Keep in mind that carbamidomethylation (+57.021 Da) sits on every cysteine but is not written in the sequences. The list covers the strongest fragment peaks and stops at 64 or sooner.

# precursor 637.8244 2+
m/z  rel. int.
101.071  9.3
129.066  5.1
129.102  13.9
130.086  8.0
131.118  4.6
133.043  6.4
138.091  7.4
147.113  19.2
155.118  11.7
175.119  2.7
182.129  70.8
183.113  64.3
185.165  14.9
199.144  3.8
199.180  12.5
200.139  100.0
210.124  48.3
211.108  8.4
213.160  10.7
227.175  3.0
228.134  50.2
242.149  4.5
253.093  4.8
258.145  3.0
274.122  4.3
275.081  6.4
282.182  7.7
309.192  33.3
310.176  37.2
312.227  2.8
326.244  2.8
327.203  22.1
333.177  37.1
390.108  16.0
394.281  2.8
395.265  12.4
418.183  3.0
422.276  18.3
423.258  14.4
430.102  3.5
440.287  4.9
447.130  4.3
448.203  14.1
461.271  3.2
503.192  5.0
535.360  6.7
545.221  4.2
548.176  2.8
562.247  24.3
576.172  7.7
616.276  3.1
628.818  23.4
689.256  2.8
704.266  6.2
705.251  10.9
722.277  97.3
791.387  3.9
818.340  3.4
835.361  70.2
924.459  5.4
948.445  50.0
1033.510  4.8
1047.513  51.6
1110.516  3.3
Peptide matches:
- QVVLICNDGEK (99%)
Mods: only the fixed ones
Backbone bonds with an ion: 8 of 10
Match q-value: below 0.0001
Taxon: Dicentrarchus labrax
Measured neutral mass: 1273.634 Da
Stretches of unproven order: Q1-V2, G9-E10
Ions assigned: 101.071: a1; 129.102: y1-18; 130.086: y1-17; 133.043: imm C(cam); 147.113: y1; 185.165: internal VL-28; 199.144: internal VV; 199.180: internal LI-28; 200.139: a2; 210.124: b2-18; 211.108: b2-17; 213.160: internal VL; 227.175: internal LI; 228.134: b2; 258.145: y2-18; 274.122: internal IC; 275.081: internal CN; 309.192: b3-18; 310.176: b3-17; 312.227: internal VVL; 326.244: internal VLI; 327.203: b3; 333.177: y3; 390.108: internal CND; 418.183: y7^2+; 422.276: b4-18; 423.258: b4-17; 440.287: b4; 447.130: internal CNDG; 448.203: y4; 503.192: internal ICND; 535.360: b5-18; 545.221: y5-17; 562.247: y5; 628.818: prec-18^2+; 704.266: y6-18; 705.251: y6-17; 722.277: y6; 818.340: y7-17; 835.361: y7; 924.459: b8-18; 948.445: y8; 1047.513: y9; 1110.516: b10-18

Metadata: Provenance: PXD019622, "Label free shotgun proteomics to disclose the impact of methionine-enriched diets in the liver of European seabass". Sample: Dicentrarchus labrax. Sample details: material: liver; time: 85 days of feeding. The protease used was trypsin. The instrument was Q Exactive.